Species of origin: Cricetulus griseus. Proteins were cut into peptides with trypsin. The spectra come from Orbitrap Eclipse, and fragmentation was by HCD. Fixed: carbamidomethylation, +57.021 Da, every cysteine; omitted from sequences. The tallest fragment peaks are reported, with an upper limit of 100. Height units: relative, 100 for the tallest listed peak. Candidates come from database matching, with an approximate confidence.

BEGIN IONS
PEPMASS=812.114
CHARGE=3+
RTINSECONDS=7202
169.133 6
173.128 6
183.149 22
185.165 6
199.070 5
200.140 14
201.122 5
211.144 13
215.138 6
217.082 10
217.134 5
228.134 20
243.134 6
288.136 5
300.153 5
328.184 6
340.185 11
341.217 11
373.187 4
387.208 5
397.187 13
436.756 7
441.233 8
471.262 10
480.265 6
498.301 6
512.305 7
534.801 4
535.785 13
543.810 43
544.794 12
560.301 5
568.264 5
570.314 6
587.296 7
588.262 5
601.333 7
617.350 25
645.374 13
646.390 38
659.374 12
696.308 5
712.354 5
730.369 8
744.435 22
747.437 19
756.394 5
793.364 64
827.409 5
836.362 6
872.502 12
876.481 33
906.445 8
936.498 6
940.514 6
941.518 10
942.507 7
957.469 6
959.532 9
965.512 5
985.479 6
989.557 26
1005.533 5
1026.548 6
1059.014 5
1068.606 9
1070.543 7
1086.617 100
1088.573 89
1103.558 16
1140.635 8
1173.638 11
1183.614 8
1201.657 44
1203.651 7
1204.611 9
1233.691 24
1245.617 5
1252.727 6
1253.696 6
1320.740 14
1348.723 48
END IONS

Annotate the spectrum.
int PL-CO 183.149; int SE-H2O 199.070; int VQ-CO 200.140; int PL 211.144; int EL-CO 215.138; int SE 217.082; int VQ 228.134; int EL 243.134; int PLE 340.185; b7^2+ 436.756; int PLET 441.233; b8-H2O^2+ 471.262; b8^2+ 480.265; b4 498.301; y10-H2O^2+ 534.801; b9-H2O^2+ 535.785; y10^2+ 543.810; b9^2+ 544.794; b10^2+ 601.333; y11^2+ 617.350; b5 645.374; y6 646.390; b6 744.435; y7 747.437; b7 872.502; y8 876.481; b8-H2O 941.518; b8-NH3 942.507; b8 959.532; y9 989.557; y10-H2O 1068.606; b9-H2O 1070.543; y10 1086.617; b9 1088.573; b10 1201.657; y11 1233.691; b11 1348.723

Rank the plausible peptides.
* VRELFVQSEIFPLETPAFAIK (prob. 99%)
Probable co-eluting peptide: VLDALFPCVQGGTTAIPGAFGCGK (3+), giving b3 328.184; b5 512.305; b6 659.374; y7 696.308; y8 793.364; y9 906.445